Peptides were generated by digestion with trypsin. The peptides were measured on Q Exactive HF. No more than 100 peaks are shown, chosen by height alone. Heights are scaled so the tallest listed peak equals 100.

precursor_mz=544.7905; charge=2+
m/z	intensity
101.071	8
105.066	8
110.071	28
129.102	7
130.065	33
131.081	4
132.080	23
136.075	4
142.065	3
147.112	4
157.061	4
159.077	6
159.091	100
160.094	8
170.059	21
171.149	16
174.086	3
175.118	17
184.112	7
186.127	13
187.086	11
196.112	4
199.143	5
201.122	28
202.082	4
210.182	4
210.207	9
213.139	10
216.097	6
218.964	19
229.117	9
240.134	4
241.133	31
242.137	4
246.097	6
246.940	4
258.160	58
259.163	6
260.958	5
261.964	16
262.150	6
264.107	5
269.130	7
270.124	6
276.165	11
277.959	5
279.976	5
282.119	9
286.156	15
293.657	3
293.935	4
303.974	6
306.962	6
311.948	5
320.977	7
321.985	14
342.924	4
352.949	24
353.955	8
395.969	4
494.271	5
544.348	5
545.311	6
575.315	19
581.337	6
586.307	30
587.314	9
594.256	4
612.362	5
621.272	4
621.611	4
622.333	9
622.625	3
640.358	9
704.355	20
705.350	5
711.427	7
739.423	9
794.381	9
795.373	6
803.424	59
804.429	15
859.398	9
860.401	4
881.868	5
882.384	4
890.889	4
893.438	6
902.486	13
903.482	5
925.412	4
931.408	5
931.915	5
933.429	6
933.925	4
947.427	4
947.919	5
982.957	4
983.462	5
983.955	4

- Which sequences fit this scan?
  WVVEGIETR
Chance of being right: 0.99

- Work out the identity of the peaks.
  159.091: immonium W, 160.094: immonium W isotope, 175.118: y1, 258.160: a2, 259.163: a2 isotope, 276.165: y2, 286.156: b2, 575.315: y5, 704.355: y6, 803.424: y7, 804.429: y7 isotope, 902.486: y8, 903.482: y8 isotope

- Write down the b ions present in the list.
  b2.

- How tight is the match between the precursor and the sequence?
  Referenced to the computed m/z of 544.7904, the error is +0.2 ppm.

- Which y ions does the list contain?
  y1, y2, y5, y6, y7 and y8.